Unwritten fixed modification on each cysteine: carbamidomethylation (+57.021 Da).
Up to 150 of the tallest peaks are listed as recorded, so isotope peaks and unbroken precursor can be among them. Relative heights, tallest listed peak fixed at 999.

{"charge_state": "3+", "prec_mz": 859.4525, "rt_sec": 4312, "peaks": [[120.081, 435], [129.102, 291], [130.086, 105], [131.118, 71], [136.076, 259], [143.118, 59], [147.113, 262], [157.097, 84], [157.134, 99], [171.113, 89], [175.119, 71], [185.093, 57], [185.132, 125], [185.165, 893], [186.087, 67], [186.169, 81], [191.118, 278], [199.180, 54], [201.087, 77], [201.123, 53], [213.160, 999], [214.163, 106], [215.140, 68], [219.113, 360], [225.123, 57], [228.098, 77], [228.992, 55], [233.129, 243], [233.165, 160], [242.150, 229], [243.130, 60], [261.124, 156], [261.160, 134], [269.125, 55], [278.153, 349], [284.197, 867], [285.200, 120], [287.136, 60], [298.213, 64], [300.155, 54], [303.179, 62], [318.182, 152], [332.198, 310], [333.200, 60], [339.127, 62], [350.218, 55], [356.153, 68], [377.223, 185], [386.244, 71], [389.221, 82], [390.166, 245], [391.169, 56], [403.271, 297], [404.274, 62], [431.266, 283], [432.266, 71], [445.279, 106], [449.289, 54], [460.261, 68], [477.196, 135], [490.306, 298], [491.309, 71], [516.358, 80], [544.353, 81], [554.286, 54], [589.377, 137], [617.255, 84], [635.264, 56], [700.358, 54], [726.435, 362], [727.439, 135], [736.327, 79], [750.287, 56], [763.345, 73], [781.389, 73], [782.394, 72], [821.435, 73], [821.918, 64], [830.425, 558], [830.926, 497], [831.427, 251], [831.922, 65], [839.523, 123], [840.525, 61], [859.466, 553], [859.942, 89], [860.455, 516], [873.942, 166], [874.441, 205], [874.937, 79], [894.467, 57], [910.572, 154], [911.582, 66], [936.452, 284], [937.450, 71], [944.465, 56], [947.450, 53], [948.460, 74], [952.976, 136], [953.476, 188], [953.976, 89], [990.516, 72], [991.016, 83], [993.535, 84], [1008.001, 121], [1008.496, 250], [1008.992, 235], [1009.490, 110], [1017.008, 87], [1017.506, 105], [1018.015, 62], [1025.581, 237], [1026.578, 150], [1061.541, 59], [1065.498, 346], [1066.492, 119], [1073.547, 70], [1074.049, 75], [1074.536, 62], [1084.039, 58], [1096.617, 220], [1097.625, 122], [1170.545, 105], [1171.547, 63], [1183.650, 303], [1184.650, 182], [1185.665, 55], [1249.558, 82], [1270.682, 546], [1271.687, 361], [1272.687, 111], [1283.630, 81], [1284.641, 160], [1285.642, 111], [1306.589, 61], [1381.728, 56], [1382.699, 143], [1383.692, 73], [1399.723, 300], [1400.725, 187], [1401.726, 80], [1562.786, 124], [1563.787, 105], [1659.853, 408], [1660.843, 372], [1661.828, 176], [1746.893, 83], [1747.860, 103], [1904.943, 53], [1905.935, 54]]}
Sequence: LVAFLQGTSPYESSADAIHVLVMK
Assignment confidence: almost certain, 99%
Modifications: none
Formula: C117H186N28O35S
Precursor mass error: +0.0 ppm
Matched intensity: 75%
Cleavages seen: 20 of 23
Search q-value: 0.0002
Order not shown by the fragments: L1-V2, G7-T8, D16-A17
Peak identities: 120.081 immonium F, 129.102 y1-H2O, 130.086 y1-NH3, 136.076 immonium Y, 143.118 int. VA-CO, 147.113 y1, 157.097 int. SP-CO, 171.113 int. VA, 185.093 int. SP, 185.165 a2, 186.087 int. QG, 186.169 a2 M+1, 191.118 int. AF-CO, 213.160 b2, 214.163 b2 M+1, 219.113 int. AF, 233.165 int. FL-CO, 242.150 int. LQ, 261.124 y2-NH3, 261.160 int. FL, 269.125 int. QGT-H2O, 278.153 y2, 284.197 b3, 285.200 b3 M+1, 287.136 int. QGT, 300.155 int. DAI, 318.182 int. VAF, 332.198 int. AFL, 333.200 int. AFL M+1, 350.218 int. IHV, 377.223 y3, 389.221 int. FLQ, 390.166 int. PYE, 391.169 int. PYE M+1, 403.271 a4, 404.274 a4 M+1, 431.266 b4, 432.266 b4 M+1, 449.289 int. HVLV, 477.196 int. SPYE, 490.306 y4, 491.309 y4 M+1, 516.358 a5, 544.353 b5, 589.377 y5, 635.264 int. PYESSA, 726.435 y6, 727.439 y6 M+1, 821.918 y15-NH3++, 830.425 y15++, 830.926 y15++ M+1, 831.427 y15++ M+2, 831.922 y15++ M+3, 839.523 y7, 840.525 y7 M+1, 873.942 y16++, 874.441 y16++ M+1, 874.937 y16++ M+2, 944.465 y18-NH3++, 952.976 y18++, 953.476 y18++ M+1, 953.976 y18++ M+2, 1008.001 y19-H2O++, 1008.496 y19-NH3++, 1008.992 y19-NH3++ M+1, 1009.490 y19-NH3++ M+2, 1017.008 y19++, 1017.506 y19++ M+1, 1018.015 y19++ M+2, 1025.581 y9, 1026.578 y9 M+1, 1073.547 y20++, 1074.049 y20++ M+1, 1096.617 y10, 1097.625 y10 M+1, 1183.650 y11, 1184.650 y11 M+1, 1270.682 y12, 1271.687 y12 M+1, 1272.687 y12 M+2, 1381.728 y13-H2O, 1382.699 y13-NH3, 1383.692 y13-NH3 M+1, 1399.723 y13, 1400.725 y13 M+1, 1401.726 y13 M+2, 1562.786 y14, 1563.787 y14 M+1, 1659.853 y15, 1660.843 y15 M+1, 1746.893 y16, 1904.943 y18, 1905.935 y18 M+1

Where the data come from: Recorded for this sample: organism: Metallosphaera javensis and Candidatus Micrarchaeota ARM-1; material: whole cells; treatment: co-culture with symbiont ARM-1. Cleavage enzyme: trypsin. The instrument was Orbitrap Exploris 480, and the fragmentation method was HCD.